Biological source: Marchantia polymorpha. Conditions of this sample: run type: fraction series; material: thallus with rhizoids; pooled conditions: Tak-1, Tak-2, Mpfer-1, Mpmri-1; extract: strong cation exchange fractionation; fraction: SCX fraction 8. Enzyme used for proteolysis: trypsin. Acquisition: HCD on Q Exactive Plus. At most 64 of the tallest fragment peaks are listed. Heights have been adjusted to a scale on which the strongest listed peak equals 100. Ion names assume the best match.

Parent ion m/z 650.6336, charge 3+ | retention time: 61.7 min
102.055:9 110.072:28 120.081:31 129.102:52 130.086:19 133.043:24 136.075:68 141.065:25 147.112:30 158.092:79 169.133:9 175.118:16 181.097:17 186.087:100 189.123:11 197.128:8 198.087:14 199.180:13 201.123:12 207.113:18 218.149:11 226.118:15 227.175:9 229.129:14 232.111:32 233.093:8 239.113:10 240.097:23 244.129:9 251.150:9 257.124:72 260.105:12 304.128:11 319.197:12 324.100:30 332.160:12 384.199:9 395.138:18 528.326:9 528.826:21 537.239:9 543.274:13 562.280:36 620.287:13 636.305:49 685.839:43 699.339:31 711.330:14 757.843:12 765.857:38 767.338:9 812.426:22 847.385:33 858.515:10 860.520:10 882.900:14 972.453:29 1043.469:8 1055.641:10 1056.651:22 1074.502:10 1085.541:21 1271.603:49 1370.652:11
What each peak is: 147.112 -> y1 +K; 218.149 -> y2 +A; 319.197 -> y3 +T; 562.280 -> y6 +GGE; 699.339 -> y7 +H; 812.426 -> y8 +L; 972.453 -> y9 +C(cam); 1085.541 -> y10 +L; 543.274 -> y10++; 1271.603 -> y12 +GE; 636.305 -> y12++; 685.839 -> y13++ +V; 765.857 -> y14++ +C(cam); 847.385 -> y15++ +Y; 882.900 -> y16++ +A; 186.087 -> b2 +NA; 257.124 -> b3 +A; 129.102 -> y1-H2O; 130.086 -> y1-NH3; 201.123 -> y2-NH3; 244.129 -> y5-H2O++; 239.113 -> b3-H2O; 240.097 -> b3-NH3; 158.092 -> a2; 229.129 -> a3; 232.111 -> C(cam)V-CO internal; 251.150 -> LH internal; 260.105 -> C(cam)V internal; 324.100 -> YC(cam) internal; 395.138 -> AYC(cam) internal; 102.055 -> Imm-E; 110.072 -> Imm-H; 133.043 -> Imm-C(cam); 136.075 -> Imm-Y
Candidates:
  NAAYC(cam)VGELC(cam)LHGGETAK [99%]
Error: +0.9 ppm
Bond coverage: 13 of 17
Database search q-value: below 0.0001